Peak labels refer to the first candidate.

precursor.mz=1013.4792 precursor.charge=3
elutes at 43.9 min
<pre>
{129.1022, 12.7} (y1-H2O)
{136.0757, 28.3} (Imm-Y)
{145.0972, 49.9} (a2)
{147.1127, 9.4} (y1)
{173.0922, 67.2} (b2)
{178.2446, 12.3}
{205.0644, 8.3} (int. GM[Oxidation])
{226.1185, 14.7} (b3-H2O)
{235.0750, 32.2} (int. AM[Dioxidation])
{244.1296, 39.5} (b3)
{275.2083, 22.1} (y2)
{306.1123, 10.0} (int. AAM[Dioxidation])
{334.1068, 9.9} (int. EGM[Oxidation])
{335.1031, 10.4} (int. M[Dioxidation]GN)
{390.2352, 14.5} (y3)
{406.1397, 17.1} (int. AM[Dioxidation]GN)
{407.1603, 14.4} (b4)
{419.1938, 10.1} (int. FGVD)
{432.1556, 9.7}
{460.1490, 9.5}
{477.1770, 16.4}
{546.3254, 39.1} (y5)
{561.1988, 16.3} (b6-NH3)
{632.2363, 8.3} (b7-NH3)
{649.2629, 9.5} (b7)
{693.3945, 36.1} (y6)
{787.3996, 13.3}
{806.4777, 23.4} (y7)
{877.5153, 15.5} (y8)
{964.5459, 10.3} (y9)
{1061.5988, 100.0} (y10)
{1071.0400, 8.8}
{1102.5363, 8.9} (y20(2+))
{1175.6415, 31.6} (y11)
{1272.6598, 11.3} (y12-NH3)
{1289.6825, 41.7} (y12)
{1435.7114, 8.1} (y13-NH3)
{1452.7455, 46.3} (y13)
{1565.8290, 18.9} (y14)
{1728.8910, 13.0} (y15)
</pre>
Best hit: TAAM[Dioxidation]GNASVAAEGM[Oxidation]YLYNNPSALFGVDKK
Conf.: 90%
Error: -0.1 ppm; Cleavages seen: 19 of 28; Stretches of unproven order: T1-A2, G5-A7, S8-V9, A10-M14, G25-V26

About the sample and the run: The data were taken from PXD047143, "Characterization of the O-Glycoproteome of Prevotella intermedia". Species: Prevotella intermedia ATCC 25611 = DSM 20706. Conditions of this sample: strain: ATCC 25611. Proteolytic enzyme: trypsin. Recorded on Orbitrap Fusion Lumos.